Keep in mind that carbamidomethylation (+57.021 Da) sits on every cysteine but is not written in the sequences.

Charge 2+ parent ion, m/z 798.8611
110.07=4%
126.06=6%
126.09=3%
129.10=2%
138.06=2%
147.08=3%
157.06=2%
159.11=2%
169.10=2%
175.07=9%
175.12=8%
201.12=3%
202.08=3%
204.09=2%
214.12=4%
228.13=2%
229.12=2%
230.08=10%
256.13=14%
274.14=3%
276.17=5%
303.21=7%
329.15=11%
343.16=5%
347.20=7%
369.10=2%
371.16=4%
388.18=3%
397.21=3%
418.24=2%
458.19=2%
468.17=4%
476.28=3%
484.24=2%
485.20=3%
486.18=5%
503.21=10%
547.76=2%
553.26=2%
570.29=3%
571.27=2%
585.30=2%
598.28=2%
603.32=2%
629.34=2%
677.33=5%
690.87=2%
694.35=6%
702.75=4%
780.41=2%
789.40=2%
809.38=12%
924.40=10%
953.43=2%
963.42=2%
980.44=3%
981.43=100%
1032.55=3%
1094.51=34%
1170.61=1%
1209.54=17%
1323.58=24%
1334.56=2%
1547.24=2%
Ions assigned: -
Ranking: unidentified

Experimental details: Material from Homo sapiens was analysed. Recorded for this sample: strain: HEK293T; material: cell lysate pulldown; extract: neutravidin affinity pulldown. Proteolysis was carried out with trypsin. These spectra were measured on Orbitrap Exploris 480. Fragments with a clear isotope pattern were recalculated as singly charged ions.